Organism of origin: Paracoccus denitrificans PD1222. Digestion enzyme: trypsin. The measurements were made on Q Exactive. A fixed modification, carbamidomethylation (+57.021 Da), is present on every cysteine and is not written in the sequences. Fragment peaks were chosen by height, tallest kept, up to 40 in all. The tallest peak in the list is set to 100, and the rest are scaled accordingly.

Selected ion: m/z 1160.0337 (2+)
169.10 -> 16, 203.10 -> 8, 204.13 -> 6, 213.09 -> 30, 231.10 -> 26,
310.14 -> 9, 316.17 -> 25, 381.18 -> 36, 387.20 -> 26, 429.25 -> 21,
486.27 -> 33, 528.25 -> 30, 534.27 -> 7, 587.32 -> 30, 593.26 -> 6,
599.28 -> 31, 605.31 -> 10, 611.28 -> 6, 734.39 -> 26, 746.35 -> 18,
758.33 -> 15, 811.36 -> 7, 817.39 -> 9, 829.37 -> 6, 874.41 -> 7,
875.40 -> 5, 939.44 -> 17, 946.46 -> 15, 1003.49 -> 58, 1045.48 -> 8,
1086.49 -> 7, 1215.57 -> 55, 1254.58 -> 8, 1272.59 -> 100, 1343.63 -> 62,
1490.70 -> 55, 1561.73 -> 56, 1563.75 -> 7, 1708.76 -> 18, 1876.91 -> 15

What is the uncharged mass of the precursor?
Neutral mass = 2 × (m/z − 1.00728) = 2318.053 Da.

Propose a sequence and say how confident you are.
1. TEPDPAFAFAGPDGPDFTGPQGK - 99%

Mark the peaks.
y2 (204.13), y4 (429.25), y5 (486.27), y6 (587.32), y7 (734.39), y9 (946.46), y10 (1003.49), y12 (1215.57), y13 (1272.59), y14 (1343.63), y15 (1490.70), y16 (1561.73), y19 (1876.91), b2 (231.10), b7 (758.33), b8 (829.37), y12-H2O++ (599.28), y13-H2O (1254.58), b2-H2O (213.09), b3-H2O (310.14), b6-H2O (593.26), b8-H2O (811.36), b11-H2O (1086.49), a2 (203.10), internal-PA (169.10), internal-PAF (316.17), internal-PDPA (381.18), internal-PAFA (387.20), internal-PDPAF (528.25), internal-PAFAF (534.27), internal-PAFAFA (605.31)

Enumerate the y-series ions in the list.
y2, y4, y5, y6, y7, y9, y10, y12, y13, y14, y15, y16 and y19.

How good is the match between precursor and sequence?
m/z calculated: 1160.0318. Resulting error: +1.6 ppm.

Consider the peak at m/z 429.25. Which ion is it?
The annotation at m/z 429.25 is y4, which stands for the last 4 residues (PQGK), charge 1+.